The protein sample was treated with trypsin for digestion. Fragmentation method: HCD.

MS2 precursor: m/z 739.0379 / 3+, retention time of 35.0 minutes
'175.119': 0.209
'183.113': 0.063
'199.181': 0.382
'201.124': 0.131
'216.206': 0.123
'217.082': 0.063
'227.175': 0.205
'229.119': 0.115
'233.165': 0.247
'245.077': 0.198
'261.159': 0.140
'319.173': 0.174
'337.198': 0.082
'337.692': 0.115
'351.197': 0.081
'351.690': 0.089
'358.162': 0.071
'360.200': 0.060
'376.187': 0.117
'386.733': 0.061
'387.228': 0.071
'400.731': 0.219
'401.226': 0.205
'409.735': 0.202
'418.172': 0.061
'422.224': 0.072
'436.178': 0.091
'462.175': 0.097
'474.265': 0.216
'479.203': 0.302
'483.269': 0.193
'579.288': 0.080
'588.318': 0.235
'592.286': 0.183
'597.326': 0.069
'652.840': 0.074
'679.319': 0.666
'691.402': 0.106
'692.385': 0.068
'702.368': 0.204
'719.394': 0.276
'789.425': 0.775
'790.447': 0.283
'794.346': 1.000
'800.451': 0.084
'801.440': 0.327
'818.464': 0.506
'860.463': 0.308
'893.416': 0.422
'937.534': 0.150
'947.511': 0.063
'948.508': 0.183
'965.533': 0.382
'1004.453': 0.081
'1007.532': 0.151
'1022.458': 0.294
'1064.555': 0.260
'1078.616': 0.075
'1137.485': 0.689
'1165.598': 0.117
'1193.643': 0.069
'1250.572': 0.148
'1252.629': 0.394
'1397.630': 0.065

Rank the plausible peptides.
QHRPSIVFIDEVDSLC[+57.0215]GSR
Assignment confidence: confident

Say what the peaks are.
y7	794.346
y10	1137.485
y6	679.319
b7	818.464
y8	893.416
b8	965.533
b7-NH3	801.440
y4	479.203
y9	1022.458
b6	719.394
internal FI-CO	233.165
b10-H2O++	588.318
b7-H2O++	400.731
b8-H2O++	474.265
y1	175.119
b7-NH3++	401.226
b6-NH3	702.368
b7++	409.735
internal DE	245.077
b8++	483.269
y5	592.286
b8-NH3	948.508
y3	319.173
a8	937.534
y11	1250.572
internal FI	261.159
internal SI	201.124
internal FID	376.187
internal ID	229.119
a6	691.402
y4-NH3	462.175
b6-NH3++	351.690
b7-H2O	800.451
y9-H2O	1004.453
b6-H2O++	351.197
b9	1078.616
b11-H2O++	652.840
b3	422.224
internal IDE	358.162
b10	1193.643
b10++	597.326
y12	1397.630
internal SI-H2O	183.113
internal DE-CO	217.082
b6++	360.200
Probably co-isolated: ILSTGFAPLGSPYR (2+), giving b2 227.175, y5 579.288, y7 789.425, y8 860.463, y9 1007.532, y10 1064.555, y11 1165.598, y12 1252.629